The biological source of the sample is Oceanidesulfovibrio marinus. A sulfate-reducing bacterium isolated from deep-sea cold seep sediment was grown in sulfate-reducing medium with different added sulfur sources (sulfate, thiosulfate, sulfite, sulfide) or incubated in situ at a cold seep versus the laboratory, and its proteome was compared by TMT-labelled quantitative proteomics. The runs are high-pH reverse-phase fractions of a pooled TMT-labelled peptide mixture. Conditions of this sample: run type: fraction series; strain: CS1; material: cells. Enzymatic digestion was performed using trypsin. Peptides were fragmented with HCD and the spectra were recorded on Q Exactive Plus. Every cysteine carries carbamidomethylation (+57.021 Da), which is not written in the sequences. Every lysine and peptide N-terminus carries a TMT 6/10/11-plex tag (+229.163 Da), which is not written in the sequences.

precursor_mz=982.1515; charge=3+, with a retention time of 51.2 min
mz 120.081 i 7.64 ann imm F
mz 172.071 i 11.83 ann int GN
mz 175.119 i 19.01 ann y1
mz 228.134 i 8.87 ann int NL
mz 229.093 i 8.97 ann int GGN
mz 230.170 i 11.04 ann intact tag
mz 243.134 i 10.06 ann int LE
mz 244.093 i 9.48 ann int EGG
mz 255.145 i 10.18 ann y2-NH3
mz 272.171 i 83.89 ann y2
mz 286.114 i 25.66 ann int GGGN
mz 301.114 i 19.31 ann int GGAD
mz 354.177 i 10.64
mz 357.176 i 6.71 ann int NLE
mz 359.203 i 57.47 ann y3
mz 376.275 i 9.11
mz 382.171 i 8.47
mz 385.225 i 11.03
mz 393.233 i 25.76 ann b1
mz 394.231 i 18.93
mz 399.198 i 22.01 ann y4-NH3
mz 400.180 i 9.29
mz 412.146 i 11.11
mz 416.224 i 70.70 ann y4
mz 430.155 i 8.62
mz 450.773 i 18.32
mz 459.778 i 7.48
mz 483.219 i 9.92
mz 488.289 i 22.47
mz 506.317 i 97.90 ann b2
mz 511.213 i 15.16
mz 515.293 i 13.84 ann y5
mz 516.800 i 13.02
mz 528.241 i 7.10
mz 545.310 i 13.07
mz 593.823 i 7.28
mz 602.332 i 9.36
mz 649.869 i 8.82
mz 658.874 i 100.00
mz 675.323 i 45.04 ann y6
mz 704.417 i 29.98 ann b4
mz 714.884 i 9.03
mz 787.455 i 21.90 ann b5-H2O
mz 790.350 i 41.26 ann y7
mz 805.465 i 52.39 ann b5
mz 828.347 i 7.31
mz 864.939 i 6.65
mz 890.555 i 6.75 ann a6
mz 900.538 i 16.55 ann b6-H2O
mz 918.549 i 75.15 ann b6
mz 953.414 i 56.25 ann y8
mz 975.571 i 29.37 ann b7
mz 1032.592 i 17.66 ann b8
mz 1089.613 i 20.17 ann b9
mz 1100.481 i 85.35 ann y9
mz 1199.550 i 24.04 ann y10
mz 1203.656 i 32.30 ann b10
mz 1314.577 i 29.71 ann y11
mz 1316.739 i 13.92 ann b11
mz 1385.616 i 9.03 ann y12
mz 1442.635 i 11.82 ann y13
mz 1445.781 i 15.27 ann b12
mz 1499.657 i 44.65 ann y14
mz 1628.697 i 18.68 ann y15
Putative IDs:
#1 YLPTTLGGGNLEGGADVFYDCVGSPR: 99%
Calculated monoisotopic mass: 2943.4276 Da
Explained intensity: 78%
Bond coverage: 24 of 25
Neutral mass: 2943.433 Da
Order not shown by the fragments: P3-T4